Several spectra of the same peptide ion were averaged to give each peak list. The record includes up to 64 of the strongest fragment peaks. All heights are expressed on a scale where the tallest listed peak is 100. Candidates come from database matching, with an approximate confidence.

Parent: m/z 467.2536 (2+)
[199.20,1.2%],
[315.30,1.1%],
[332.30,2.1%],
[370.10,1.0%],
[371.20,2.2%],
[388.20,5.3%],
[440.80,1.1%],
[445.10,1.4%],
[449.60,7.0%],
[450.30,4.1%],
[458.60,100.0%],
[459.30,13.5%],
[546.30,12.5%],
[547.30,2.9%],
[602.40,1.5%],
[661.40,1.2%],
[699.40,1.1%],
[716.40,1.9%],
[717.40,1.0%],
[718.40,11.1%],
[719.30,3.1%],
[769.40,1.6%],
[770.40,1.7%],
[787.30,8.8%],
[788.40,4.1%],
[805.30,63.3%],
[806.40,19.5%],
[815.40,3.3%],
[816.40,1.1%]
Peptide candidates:
  KSGDTINAK (prob. 99%)
Modifications: none; Elemental formula: C38H68N12O15; Backbone bonds with an ion: 6 of 8; Protein: Large ribosomal subunit protein eL30A (rpl3001, P52808); Residues whose order the peaks leave open: G3-D4, T5-I6
Assigned peaks: 332.30 [y3], 371.20 [b4-NH3], 388.20 [b4], 458.60 [precursor-H2O²⁺], 546.30 [y5], 547.30 [y5 M+1], 716.40 [b7], 717.40 [b7 M+1], 718.40 [y7], 719.30 [y7 M+1], 787.30 [b8], 805.30 [y8], 806.40 [y8 M+1]

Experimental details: Taxon: Schizosaccharomyces pombe. Method used for fragmentation: CID. Fragment tolerance: 0.5 m/z.